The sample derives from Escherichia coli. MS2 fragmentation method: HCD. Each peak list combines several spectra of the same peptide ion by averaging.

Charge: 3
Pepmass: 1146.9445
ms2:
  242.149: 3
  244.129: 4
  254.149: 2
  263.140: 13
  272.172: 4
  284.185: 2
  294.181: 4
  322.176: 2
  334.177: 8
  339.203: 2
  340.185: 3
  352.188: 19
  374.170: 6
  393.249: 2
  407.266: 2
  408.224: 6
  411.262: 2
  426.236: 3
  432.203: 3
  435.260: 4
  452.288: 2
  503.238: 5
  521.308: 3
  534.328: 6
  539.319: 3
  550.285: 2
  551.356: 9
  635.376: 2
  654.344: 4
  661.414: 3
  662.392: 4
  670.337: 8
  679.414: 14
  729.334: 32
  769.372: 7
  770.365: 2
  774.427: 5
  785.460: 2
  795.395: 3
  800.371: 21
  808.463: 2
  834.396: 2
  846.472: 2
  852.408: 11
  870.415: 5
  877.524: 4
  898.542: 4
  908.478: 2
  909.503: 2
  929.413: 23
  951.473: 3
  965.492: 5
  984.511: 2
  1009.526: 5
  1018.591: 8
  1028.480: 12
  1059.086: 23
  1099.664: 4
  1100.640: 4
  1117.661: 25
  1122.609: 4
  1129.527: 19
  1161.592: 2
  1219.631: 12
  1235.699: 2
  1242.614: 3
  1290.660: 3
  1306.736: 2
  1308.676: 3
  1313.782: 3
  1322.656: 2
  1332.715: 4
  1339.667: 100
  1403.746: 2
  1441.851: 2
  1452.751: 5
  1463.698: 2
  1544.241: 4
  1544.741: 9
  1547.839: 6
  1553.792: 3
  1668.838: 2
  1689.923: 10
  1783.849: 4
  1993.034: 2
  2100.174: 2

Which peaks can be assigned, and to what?
y2	272.172
y3	432.203
y4	503.238
y6	729.334
y7	800.371
y8	929.413
y9	1028.480
y10	1129.527
y11	1242.614
y12	1339.667
y12^2	670.337
y13	1452.751
y14	1553.792
y15	1668.838
y16	1783.849
y22^2	1161.592
b2	242.149
b3	339.203
b4	452.288
b5	551.356
b6	679.414
b9	1018.591
b10	1117.661
b12	1313.782
b14	1441.851
b20	2100.174
b3-NH3	322.176
b4-NH3	435.260
b5-NH3	534.328
b6-NH3	662.392
b10-NH3	1100.640
int PVG	254.149
int PEI	340.185
int PITV	411.262
int PVGAT	426.236
int PVGATI	539.319
int PEIVPV	635.376

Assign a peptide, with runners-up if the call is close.
* QLPLVQPEIVPVGATIDDTLPITVEAPEAC(cam)PR [99%]

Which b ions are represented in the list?
b2, b3, b4, b5, b6, b9, b10, b12, b14 and b20.

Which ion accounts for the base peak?
m/z 1339.667 is assigned as y12, that is, the last 12 residues (PITVEAPEACPR), charge 1+.